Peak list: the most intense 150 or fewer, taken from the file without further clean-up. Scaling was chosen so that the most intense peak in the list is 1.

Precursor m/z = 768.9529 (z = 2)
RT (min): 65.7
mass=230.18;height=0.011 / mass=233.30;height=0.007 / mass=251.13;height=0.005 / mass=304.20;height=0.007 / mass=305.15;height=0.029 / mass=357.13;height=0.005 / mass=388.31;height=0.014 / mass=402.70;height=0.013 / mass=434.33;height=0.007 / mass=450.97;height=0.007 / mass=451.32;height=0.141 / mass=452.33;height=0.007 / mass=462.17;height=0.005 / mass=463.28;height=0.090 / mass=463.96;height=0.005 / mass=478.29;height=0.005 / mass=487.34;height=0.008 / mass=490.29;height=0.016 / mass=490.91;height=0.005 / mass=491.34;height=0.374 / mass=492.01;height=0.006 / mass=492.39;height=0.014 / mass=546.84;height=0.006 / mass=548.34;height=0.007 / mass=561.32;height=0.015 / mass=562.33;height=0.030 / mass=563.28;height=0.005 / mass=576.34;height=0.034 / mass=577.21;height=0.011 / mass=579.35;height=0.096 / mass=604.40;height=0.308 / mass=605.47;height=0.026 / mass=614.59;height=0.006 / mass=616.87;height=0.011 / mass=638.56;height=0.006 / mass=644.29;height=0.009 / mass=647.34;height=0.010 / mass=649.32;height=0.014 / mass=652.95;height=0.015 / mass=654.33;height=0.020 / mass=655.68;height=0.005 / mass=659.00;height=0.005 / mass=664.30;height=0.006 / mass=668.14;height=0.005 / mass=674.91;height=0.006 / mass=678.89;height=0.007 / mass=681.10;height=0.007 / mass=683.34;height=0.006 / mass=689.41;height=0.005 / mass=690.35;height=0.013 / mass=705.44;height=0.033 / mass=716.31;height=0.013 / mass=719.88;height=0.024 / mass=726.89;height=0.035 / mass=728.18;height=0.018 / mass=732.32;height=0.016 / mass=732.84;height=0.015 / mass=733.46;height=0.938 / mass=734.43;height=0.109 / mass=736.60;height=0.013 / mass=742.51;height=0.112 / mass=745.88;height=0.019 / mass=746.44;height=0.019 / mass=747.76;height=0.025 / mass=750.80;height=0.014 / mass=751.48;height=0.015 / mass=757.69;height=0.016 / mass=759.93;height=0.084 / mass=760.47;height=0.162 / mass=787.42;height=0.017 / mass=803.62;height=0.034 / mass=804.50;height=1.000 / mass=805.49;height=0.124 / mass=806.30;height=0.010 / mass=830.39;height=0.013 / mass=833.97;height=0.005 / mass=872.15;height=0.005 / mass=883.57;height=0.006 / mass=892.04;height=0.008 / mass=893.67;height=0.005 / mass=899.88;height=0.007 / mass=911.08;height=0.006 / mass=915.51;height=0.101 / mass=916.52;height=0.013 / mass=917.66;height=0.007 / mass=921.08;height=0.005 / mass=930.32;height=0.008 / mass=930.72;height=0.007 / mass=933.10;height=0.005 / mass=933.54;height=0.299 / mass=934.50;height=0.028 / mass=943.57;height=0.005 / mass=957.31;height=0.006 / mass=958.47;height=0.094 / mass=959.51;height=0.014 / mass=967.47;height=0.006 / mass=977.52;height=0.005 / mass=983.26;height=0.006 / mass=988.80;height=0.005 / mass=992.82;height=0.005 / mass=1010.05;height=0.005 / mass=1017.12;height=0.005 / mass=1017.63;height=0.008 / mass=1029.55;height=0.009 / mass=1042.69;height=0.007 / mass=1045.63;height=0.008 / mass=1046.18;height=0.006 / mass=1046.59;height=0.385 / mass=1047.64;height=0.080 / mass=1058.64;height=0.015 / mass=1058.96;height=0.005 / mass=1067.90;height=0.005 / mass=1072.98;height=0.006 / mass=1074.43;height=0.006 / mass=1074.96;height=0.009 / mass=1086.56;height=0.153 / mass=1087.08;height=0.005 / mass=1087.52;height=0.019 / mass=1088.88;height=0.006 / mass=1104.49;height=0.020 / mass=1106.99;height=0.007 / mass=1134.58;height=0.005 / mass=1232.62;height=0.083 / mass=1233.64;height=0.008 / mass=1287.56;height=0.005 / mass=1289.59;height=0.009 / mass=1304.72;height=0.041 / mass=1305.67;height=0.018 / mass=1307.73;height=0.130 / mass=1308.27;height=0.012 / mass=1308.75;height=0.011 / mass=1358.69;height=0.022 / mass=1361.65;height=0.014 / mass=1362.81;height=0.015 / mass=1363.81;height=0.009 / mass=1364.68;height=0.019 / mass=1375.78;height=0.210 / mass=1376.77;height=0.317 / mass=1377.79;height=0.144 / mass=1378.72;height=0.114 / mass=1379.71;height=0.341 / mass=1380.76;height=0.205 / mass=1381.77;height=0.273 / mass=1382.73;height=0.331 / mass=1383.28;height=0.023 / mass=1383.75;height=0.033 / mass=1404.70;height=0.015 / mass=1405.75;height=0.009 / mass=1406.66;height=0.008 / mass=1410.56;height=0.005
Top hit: [+304.2071]-WIEPQQK[+304.2071]
Match probability: 0.99
PTMs: a TMTpro tag on the N-terminus and a TMTpro tag on K7
Theoretical neutral mass: 1535.8957 Da
Intensity explained: 55%
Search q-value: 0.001
Protein's organism: Streptomyces formicae
What each peak is:
451.32	y1
452.33	y1 isotope
463.28	a1
491.34	b1
562.33	y2-NH3
563.28	y2-NH3 isotope
576.34	a2
579.35	y2
604.40	b2
605.47	b2 isotope
705.44	a3
733.46	b3
734.43	b3 isotope
759.93	prec-H2O^2+
804.50	y4
805.49	y4 isotope
915.51	y5-H2O
933.54	y5
934.50	y5 isotope
958.47	b5
959.51	b5 isotope
1046.59	y6
1047.64	y6 isotope
1086.56	b6

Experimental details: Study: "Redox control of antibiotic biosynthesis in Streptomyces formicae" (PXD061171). Sampled organism(s): Streptomyces formicae. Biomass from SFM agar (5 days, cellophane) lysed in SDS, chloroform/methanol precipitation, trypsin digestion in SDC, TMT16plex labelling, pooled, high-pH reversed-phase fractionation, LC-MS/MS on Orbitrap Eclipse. Recorded for this sample: material: whole-cell biomass; medium: SFM agar; time: 5 days growth. The digest was prepared with trypsin. Setup: Orbitrap Eclipse, CID. MS2 resolution: low (0.5 m/z tolerance).